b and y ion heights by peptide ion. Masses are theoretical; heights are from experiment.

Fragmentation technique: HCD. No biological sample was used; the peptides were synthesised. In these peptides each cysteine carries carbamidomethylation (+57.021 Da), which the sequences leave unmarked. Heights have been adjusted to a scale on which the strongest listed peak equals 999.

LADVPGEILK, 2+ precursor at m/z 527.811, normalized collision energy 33
- 147.1128 | 110 y1
- 185.1284 | 240 b2
- 260.1969 | 70 y2
- 300.1554 | 609 b3
- 328.7025 | 40 y6^2+
- 373.2809 | 60 y3
- 399.2238 | 10 b4
- 496.2766 | 20 b5
- 502.3235 | 20 y4
- 559.3450 | 50 y5
- 656.3978 | 999 y6
- 682.3406 | 20 b7
- 755.4662 | 130 y7
- 870.4931 | 300 y8
- 941.5302 | 180 y9

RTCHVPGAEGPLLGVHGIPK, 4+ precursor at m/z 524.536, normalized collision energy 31
- 147.1128 | 100 y1
- 244.1656 | 629 y2
- 276.1686 | 70 y5^2+
- 278.1265 | 450 b4^2+
- 325.7029 | 10 y6^2+
- 327.6606 | 220 b5^2+
- 354.2136 | 80 y7^2+
- 404.6978 | 20 b7^2+
- 410.7556 | 70 y8^2+
- 414.2711 | 110 y4
- 418.1867 | 70 b3
- 440.2163 | 70 b8^2+
- 481.2769 | 460 y15^3+
- 504.7376 | 60 b9^2+
- 515.8240 | 40 y10^2+
- 533.2484 | 350 b10^2+
- 544.3348 | 80 y11^2+
- 551.3300 | 130 y5
- 555.2456 | 999 b4
- 580.2984 | 60 b17^3+
- 581.7747 | 80 b11^2+
- 608.8561 | 50 y12^2+
- 638.3168 | 100 b12^2+
- 644.3746 | 20 y13^2+
- 650.3984 | 40 y6
- 654.3140 | 769 b5
- 672.8853 | 110 y14^2+
- 694.8588 | 20 b13^2+
- 707.4199 | 350 y7
- 721.4117 | 270 y15^2+
- 723.3695 | 40 b14^2+
- 820.5040 | 120 y8
- 933.5880 | 10 y9
- 1030.6407 | 50 y10
- 1065.4894 | 10 b10
- 1087.6622 | 60 y11
- 1216.7048 | 10 y12

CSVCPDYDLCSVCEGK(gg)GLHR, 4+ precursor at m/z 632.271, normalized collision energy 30
- 175.1190 | 210 y1
- 242.1453 | 60 y5^3+
- 248.0699 | 160 b2
- 261.1524 | 60 y6^3+
- 312.1779 | 130 y2
- 347.1384 | 290 b3
- 472.8872 | 60 y11^3+
- 482.2834 | 200 y4
- 507.1690 | 470 b4
- 535.7617 | 340 y8^2+
- 585.2958 | 220 y9^2+
- 628.8118 | 589 y10^2+
- 708.8271 | 999 y11^2+
- 719.2487 | 220 b6
- 765.3692 | 380 y12^2+
- 781.4427 | 230 y6
- 822.8827 | 240 y13^2+
- 904.4144 | 150 y14^2+
- 910.4854 | 150 y7
- 997.3390 | 160 b8
- 1070.5160 | 320 y8
- 1256.6165 | 70 y10

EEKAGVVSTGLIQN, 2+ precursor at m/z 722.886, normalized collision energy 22
- 133.0608 | 130 y1
- 259.0925 | 50 b2
- 261.1194 | 999 y2
- 374.2034 | 280 y3
- 387.1874 | 50 b3
- 458.2245 | 60 b4
- 479.7456 | 40 b10^2+
- 487.2875 | 30 y4
- 515.2460 | 30 b5
- 536.2877 | 160 b11^2+
- 544.3090 | 120 y5
- 592.8297 | 210 b12^2+
- 593.8431 | 50 y12^2+
- 614.3144 | 230 b6
- 645.3566 | 130 y6
- 656.8590 | 519 b13^2+
- 713.3828 | 410 b7
- 732.3887 | 470 y7
- 800.4149 | 80 b8
- 831.4570 | 200 y8
- 901.4625 | 80 b9
- 930.5255 | 20 y9
- 958.4840 | 60 b10
- 987.5469 | 40 y10
- 1058.5841 | 50 y11
- 1071.5681 | 300 b11
- 1184.6521 | 549 b12
- 1186.6790 | 30 y12
- 1312.7107 | 50 b13

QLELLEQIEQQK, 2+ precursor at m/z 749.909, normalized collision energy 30
- 147.1128 | 130 y1
- 242.1499 | 440 b2
- 275.1714 | 150 y2
- 371.1925 | 579 b3
- 387.2112 | 50 y6^2+
- 403.2299 | 270 y3
- 484.2766 | 270 b4
- 532.2725 | 480 y4
- 564.8166 | 20 y9^2+
- 597.3607 | 80 b5
- 629.3379 | 20 y10^2+
- 645.3566 | 370 y5
- 726.4033 | 100 b6
- 773.4152 | 400 y6
- 854.4618 | 60 b7
- 902.4578 | 999 y7
- 967.5459 | 30 b8
- 1015.5419 | 739 y8
- 1096.5885 | 30 b9
- 1128.6259 | 380 y9
- 1257.6685 | 420 y10
- 1370.7526 | 40 y11

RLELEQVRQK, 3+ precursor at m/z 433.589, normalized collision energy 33
- 147.1128 | 390 y1
- 270.1924 | 200 b2
- 275.1714 | 60 y2
- 321.1845 | 100 b5^2+
- 385.2138 | 40 b6^2+
- 399.2350 | 999 b3
- 431.2725 | 160 y3
- 512.3191 | 559 b4
- 512.7985 | 150 b8^2+
- 530.3409 | 270 y4
- 576.8278 | 110 b9^2+
- 641.3617 | 619 b5
- 658.3995 | 360 y5
- 769.4203 | 150 b6
- 787.4421 | 130 y6

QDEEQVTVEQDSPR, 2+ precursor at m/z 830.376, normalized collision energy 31
- 175.1190 | 20 y1
- 244.0928 | 100 b2
- 272.1717 | 70 y2
- 359.2037 | 220 y3
- 373.1354 | 100 b3
- 474.2307 | 50 y4
- 502.1780 | 140 b4
- 602.2892 | 180 y5
- 630.2366 | 70 b5
- 729.3050 | 40 b6
- 731.3318 | 390 y6
- 830.4003 | 380 y7
- 931.4479 | 999 y8
- 1030.5164 | 420 y9
- 1158.5750 | 200 y10
- 1287.6176 | 110 y11
- 1416.6602 | 60 y12
- 1531.6870 | 10 y13